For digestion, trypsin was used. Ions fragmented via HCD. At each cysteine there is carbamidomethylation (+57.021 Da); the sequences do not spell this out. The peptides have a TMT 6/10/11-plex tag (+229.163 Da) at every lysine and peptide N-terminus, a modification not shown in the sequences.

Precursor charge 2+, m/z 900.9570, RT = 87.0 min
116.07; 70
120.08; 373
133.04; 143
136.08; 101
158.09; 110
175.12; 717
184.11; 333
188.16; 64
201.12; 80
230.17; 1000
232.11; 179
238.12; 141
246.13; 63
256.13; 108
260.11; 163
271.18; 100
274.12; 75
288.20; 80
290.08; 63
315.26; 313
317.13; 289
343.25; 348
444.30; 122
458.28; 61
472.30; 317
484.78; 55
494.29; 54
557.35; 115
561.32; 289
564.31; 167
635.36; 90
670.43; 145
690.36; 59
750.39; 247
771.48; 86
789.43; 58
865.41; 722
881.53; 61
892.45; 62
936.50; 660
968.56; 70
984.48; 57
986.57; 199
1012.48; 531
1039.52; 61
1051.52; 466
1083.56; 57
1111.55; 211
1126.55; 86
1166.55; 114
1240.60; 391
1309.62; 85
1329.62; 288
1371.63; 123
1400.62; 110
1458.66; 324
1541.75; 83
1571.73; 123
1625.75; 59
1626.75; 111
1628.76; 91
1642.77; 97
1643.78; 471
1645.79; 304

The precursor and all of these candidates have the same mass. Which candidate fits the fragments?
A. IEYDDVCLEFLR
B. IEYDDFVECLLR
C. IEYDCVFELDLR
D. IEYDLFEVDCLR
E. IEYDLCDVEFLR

Best fit: B

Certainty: 99%
Peak assignments: 120.08 (immonium F); 133.04 (immonium C(cam)); 136.08 (immonium Y); 158.09 (y1-NH3); 175.12 (y1); 230.17 (cleaved tag); 246.13 (int CL-CO); 271.18 (y2-NH3); 274.12 (int CL); 288.20 (y2); 290.08 (int EC); 315.26 (a1); 343.25 (b1); 444.30 (a2); 472.30 (b2); 561.32 (y4); 635.36 (b3); 690.36 (y5); 750.39 (b4); 789.43 (y6); 865.41 (b5); 936.50 (y7); 1012.48 (b6); 1051.52 (y8); 1083.56 (a7); 1111.55 (b7); 1166.55 (y9); 1240.60 (b8); 1329.62 (y10); 1400.62 (b9); 1458.66 (y11)